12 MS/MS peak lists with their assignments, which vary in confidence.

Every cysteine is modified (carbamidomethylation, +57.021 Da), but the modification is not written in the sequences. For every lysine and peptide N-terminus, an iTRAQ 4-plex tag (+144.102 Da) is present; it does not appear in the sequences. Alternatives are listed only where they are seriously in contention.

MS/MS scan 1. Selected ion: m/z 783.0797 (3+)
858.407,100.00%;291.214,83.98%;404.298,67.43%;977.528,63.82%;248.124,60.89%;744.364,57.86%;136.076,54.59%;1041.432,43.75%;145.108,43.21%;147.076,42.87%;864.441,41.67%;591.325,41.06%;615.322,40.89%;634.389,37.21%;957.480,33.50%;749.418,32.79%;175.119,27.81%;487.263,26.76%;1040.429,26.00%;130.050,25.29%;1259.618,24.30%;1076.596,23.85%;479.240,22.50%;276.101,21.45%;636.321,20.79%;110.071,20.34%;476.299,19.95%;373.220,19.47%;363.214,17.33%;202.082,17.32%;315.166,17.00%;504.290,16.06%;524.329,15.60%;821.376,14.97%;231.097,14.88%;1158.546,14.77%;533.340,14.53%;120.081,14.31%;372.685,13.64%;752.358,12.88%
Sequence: VENQENVSNLVIDDTELK
Probability: 99%
Modified residues: only the fixed ones; Formula: C94[13C]6H167N25[15N]2O37; Precursor mass error: +0.6 ppm; Taxon: Mus musculus; Order taken from the database: V1-E2, S8-N9
Assigned peaks:
291.21 → y1
404.30 → y2
533.34 → y3
634.39 → y4
749.42 → y5
864.44 → y6
977.53 → y7
1076.60 → y8
373.22 → b2
487.26 → b3
615.32 → b4
744.36 → b5
858.41 → b6
957.48 → b7
1158.55 → b9
202.08 → int. SN
231.10 → int. TE
315.17 → int. SNL
145.11 → tag ion

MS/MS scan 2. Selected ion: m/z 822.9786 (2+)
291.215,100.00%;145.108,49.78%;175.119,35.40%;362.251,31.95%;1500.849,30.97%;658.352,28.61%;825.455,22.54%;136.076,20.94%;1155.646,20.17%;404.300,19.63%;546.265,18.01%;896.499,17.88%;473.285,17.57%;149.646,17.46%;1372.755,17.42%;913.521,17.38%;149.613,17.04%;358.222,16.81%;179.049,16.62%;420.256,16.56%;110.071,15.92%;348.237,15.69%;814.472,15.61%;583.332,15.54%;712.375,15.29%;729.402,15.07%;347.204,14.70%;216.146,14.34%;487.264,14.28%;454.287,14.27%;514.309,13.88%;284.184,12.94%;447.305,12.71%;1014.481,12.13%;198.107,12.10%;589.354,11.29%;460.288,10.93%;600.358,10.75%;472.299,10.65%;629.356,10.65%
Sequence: RVAEELALEQAK
Probability: 99%
Modified residues: only the fixed ones; Formula: C66[13C]6H125N19[15N]2O22; Precursor mass error: -1.4 ppm; Taxon: Mus musculus; Order taken from the database: R1-E4, L6-A7, L8-E9
Assigned peaks:
291.22 → y1
362.25 → y2
600.36 → b4
729.40 → b5
913.52 → b7
1155.65 → b9
472.30 → y3-H2O
473.29 → y3-NH3
454.29 → b3-NH3
583.33 → b4-NH3
712.38 → b5-NH3
825.46 → b6-NH3
896.50 → b7-NH3
814.47 → p-NH3++
145.11 → tag ion

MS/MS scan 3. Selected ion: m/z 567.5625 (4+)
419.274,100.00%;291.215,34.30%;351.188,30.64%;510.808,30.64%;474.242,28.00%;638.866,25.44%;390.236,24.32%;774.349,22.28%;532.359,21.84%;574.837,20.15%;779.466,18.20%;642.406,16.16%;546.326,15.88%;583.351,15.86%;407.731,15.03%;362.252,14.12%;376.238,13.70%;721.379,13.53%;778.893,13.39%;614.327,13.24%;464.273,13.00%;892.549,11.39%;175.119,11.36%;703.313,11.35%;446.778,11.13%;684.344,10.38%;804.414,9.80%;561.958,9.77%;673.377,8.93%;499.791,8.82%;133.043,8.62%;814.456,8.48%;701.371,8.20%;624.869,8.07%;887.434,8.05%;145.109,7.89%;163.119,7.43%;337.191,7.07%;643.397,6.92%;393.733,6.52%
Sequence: REIVHIQAGQCGNQIGAK
Probability: 50%
Not ruled out: REIVHLQAGQCGNQIGAK [50%]
The sequence fits with Ile and with Leu.
Assigned peaks under the best match:
291.22 → y1
362.25 → y2
419.27 → y3
532.36 → y4
642.41 → b4
779.47 → b5
390.24 → b5++
892.55 → b6
446.78 → b6++
510.81 → b7++
546.33 → b8++
574.84 → b9++
638.87 → b10++
804.41 → b13++
814.46 → y7-NH3
407.73 → y7-NH3++
133.04 → immonium C(cam)
145.11 → tag ion

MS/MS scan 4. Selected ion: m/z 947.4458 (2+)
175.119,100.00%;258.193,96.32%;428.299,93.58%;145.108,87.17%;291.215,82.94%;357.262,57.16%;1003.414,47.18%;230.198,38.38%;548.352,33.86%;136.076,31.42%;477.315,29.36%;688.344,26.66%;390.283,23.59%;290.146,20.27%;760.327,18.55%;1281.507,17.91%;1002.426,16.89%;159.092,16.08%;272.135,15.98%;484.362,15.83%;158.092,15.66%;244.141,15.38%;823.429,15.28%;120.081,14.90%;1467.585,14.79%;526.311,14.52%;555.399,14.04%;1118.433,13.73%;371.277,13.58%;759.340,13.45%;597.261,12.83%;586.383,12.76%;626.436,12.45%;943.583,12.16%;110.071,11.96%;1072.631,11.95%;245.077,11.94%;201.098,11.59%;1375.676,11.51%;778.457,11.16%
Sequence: LVAWYDNEYGYSNR
Probability: 90%
Modified residues: only the fixed ones; Formula: C84[13C]3H120N21[15N]O26; Precursor mass error: -2.4 ppm; Taxon: Mus musculus; Order taken from the database: W4-D6, N7-E8, Y9-N13
Assigned peaks:
175.12 → y1
759.34 → y6
1002.43 → y8
258.19 → b1
357.26 → b2
428.30 → b3
158.09 → y1-NH3
272.14 → y2-NH3
230.20 → a1
136.08 → immonium Y
159.09 → immonium W
145.11 → tag ion

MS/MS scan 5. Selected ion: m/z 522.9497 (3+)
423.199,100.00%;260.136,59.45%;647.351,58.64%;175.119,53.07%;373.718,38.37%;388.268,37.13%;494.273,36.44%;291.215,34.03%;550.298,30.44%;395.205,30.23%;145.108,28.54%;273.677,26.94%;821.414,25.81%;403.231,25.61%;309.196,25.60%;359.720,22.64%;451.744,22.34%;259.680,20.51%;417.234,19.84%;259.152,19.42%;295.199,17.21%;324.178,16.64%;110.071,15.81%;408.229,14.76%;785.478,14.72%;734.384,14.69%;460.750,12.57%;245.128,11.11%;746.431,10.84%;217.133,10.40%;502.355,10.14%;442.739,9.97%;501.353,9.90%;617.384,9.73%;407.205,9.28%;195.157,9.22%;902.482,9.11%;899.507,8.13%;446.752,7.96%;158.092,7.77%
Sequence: KEAESSPFVER
Probability: 99%
Modified residues: only the fixed ones; Formula: C63[13C]6H111N17[15N]2O22; Precursor mass error: -1.3 ppm; Taxon: Mus musculus; Order taken from the database: K1-E2, V9-E10
Assigned peaks:
175.12 → y1
403.23 → y3
550.30 → y4
647.35 → y5
324.18 → y5++
734.38 → y6
821.41 → y7
273.68 → b2++
617.38 → b3
309.20 → b3++
746.43 → b4
373.72 → b4++
417.23 → b5++
460.75 → b6++
158.09 → y1-NH3
408.23 → b5-H2O++
902.48 → b6-H2O
451.74 → b6-H2O++
217.13 → int. PF-CO
245.13 → int. PF
145.11 → tag ion

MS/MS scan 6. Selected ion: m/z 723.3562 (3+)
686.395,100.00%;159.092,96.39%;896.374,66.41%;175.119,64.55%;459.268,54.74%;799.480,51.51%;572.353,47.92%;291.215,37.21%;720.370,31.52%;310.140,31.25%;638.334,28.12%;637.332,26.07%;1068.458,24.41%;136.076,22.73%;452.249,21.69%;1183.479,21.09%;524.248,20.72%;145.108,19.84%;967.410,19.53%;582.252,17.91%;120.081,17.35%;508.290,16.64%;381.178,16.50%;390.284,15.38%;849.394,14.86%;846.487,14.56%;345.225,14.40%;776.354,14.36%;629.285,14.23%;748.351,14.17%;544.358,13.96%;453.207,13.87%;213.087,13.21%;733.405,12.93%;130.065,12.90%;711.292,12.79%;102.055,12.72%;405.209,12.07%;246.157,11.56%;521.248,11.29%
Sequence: TVNLNLWDTAGQEEYDR
Probability: 90%
Modified residues: only the fixed ones; Formula: C91[13C]3H142N25[15N]O33; Precursor mass error: +7.6 ppm; Taxon: Mus musculus; Order taken from the database: G11-Q12, Y15-D16
Assigned peaks:
175.12 → y1
453.21 → y3
582.25 → y4
711.29 → y5
896.37 → y7
967.41 → y8
1068.46 → y9
1183.48 → y10
246.16 → b1
345.23 → b2
459.27 → b3
572.35 → b4
686.40 → b5
799.48 → b6
544.36 → a4
102.06 → immonium E
136.08 → immonium Y
159.09 → immonium W
145.11 → tag ion

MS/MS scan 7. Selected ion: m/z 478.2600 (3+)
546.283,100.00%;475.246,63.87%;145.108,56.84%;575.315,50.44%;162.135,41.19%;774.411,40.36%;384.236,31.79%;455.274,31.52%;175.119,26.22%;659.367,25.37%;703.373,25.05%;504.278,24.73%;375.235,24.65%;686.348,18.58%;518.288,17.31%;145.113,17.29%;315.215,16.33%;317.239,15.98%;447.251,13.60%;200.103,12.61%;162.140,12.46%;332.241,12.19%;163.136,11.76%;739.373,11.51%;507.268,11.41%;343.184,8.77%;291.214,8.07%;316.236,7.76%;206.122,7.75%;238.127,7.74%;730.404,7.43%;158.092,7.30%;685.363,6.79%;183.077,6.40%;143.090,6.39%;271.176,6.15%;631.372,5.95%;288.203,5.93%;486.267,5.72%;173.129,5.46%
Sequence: GLCAIAQAESLR
Probability: 99%
Modified residues: only the fixed ones; Formula: C57[13C]3H105N18[15N]O19S; Precursor mass error: -3.1 ppm; Taxon: Mus musculus; Order taken from the database: G1-L2
Assigned peaks:
175.12 → y1
288.20 → y2
375.24 → y3
504.28 → y4
575.32 → y5
703.37 → y6
774.41 → y7
315.22 → b2
475.25 → b3
546.28 → b4
659.37 → b5
730.40 → b6
158.09 → y1-NH3
271.18 → y2-NH3
486.27 → y4-H2O
685.36 → y6-H2O
686.35 → y6-NH3
343.18 → y6-H2O++
447.25 → a3
518.29 → a4
631.37 → a5
200.10 → int. AQ
145.11 → tag ion

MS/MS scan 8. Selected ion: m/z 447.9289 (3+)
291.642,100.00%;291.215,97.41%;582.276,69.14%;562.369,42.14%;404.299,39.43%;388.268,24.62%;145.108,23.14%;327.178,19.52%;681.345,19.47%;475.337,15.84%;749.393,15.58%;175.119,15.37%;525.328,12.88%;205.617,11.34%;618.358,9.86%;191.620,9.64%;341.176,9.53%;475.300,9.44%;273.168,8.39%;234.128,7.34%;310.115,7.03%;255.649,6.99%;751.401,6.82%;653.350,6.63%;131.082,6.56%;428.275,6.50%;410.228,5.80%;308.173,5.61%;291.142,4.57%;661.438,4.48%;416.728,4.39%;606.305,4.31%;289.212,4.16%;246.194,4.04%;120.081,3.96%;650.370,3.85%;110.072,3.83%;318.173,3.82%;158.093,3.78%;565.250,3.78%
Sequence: QHGDVVSAIK
Probability: 99%
Modified residues: only the fixed ones; Formula: C53[13C]6H100N16[15N]2O17; Precursor mass error: -0.5 ppm; Taxon: Mus musculus; Order taken from the database: none
Assigned peaks:
291.22 → y1
404.30 → y2
475.34 → y3
562.37 → y4
661.44 → y5
273.17 → b1
410.23 → b2
205.62 → b2++
234.13 → b3++
582.28 → b4
291.64 → b4++
681.35 → b5
341.18 → b5++
565.25 → b4-NH3
653.35 → a5
310.12 → int. HGD
110.07 → immonium H
145.11 → tag ion

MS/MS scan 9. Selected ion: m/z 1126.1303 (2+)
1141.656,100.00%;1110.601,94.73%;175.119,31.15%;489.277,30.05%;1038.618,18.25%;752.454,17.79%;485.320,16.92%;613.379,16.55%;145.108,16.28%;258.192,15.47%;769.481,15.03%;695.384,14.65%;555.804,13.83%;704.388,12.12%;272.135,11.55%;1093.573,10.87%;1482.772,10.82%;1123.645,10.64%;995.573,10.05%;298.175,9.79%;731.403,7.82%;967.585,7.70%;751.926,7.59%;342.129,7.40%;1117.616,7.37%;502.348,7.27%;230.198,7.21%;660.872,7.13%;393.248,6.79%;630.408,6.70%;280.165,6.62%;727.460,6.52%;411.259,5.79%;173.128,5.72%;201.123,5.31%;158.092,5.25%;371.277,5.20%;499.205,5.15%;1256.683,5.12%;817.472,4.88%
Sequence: ILNQRPEDPLSILESLNR
Probability: 99%
Modified residues: only the fixed ones; Formula: C95[13C]3H167N28[15N]O31; Precursor mass error: +0.3 ppm; Taxon: Mus musculus; Order taken from the database: P6-E7, P9-L10, S15-N17
Assigned peaks:
175.12 → y1
489.28 → y4
731.40 → y6
1141.66 → y10
1256.68 → y11
1482.77 → y13
258.19 → b1
371.28 → b2
485.32 → b3
613.38 → b4
769.48 → b5
995.57 → b7
1110.60 → b8
660.87 → b10++
704.39 → b11++
817.47 → b13++
158.09 → y1-NH3
272.14 → y2-NH3
1123.65 → y10-H2O
752.45 → b5-NH3
1093.57 → b8-NH3
695.38 → b11-H2O++
751.93 → b12-H2O++
230.20 → a1
967.59 → a7
1117.62 → p-NH3++
173.13 → int. LS-CO
201.12 → int. LS
280.17 → int. PLS-H2O
298.18 → int. PLS
342.13 → int. PED
411.26 → int. PLSI
145.11 → tag ion

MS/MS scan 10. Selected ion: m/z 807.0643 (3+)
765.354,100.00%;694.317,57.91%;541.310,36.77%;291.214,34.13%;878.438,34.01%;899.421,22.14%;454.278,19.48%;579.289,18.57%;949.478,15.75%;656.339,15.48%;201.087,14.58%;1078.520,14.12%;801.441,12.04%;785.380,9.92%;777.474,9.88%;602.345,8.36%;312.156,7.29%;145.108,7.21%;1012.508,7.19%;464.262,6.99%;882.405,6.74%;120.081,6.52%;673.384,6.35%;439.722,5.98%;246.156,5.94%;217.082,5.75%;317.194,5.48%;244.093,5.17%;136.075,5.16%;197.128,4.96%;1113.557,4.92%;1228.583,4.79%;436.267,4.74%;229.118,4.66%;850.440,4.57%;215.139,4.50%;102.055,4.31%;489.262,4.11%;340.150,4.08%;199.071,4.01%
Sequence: TAFDDAIAELDTLNEDSYK
Probability: 99%
Modified residues: only the fixed ones; Formula: C100[13C]6H163N23[15N]2O39; Precursor mass error: +1.2 ppm; Taxon: Mus musculus; Order taken from the database: none
Assigned peaks:
291.21 → y1
454.28 → y2
541.31 → y3
656.34 → y4
785.38 → y5
899.42 → y6
1012.51 → y7
1113.56 → y8
1228.58 → y9
246.16 → b1
317.19 → b2
464.26 → b3
579.29 → b4
694.32 → b5
765.35 → b6
878.44 → b7
949.48 → b8
1078.52 → b9
436.27 → a3
850.44 → a7
197.13 → int. TL-H2O
199.07 → int. DT-H2O
201.09 → int. AE
215.14 → int. TL
217.08 → int. DT
229.12 → int. LD
244.09 → int. NE
102.06 → immonium E
120.08 → immonium F
136.08 → immonium Y
145.11 → tag ion

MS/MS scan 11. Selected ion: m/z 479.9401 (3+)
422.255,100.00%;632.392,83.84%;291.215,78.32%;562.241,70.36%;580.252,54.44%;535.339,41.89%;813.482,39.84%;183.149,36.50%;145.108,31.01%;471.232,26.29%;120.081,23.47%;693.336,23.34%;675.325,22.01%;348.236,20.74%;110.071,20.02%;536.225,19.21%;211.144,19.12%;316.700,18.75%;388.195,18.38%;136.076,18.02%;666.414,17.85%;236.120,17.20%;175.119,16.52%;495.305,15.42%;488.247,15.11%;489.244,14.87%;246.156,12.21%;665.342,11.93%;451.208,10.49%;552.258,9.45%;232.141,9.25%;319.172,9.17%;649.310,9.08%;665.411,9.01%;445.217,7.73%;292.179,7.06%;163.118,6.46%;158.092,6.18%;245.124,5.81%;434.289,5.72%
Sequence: SSCTIIPLMK
Probability: 99%
Modified residues: only the fixed ones; Formula: C57[13C]6H112N14[15N]2O17S2; Precursor mass error: +0.7 ppm; Taxon: Mus musculus; Order taken from the database: C3-T4
Assigned peaks:
291.22 → y1
422.26 → y2
535.34 → y3
632.39 → y4
316.70 → y4++
232.14 → b1
319.17 → b2
580.25 → b4
693.34 → b5
562.24 → b4-H2O
675.33 → b5-H2O
451.21 → a3
552.26 → a4
665.34 → a5
183.15 → int. IP-CO
211.14 → int. IP
145.11 → tag ion

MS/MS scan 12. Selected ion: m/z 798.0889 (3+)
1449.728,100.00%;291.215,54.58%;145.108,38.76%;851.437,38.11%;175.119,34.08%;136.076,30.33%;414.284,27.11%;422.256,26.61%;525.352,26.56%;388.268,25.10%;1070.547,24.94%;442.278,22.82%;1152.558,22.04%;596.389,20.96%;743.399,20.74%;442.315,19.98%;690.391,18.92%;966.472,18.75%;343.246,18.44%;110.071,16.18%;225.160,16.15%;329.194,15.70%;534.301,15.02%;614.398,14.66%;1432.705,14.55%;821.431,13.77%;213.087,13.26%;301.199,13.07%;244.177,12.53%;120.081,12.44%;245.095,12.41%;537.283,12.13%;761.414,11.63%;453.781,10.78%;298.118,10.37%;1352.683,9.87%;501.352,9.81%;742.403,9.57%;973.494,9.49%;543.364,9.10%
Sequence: VVVTAPSPDAPM[+15.9949]FVMGVNEK
Probability: 85%
Modified residues: oxidation on M12; Formula: C101[13C]6H174N24[15N]2O31S2; Precursor mass error: +1.1 ppm; Taxon: Mus musculus; Order taken from the database: P6-V14, G16-V17, N18-E19
Assigned peaks:
291.22 → y1
534.30 → y3
690.39 → y5
821.43 → y6
244.18 → b1
343.25 → b2
442.32 → b3
543.36 → b4
614.40 → b5
525.35 → b4-H2O
596.39 → b5-H2O
120.08 → immonium F
145.11 → tag ion

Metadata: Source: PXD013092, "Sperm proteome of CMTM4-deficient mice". Sampled organism(s): Mus musculus. Cleaved with trypsin. The instrument used was Q Exactive.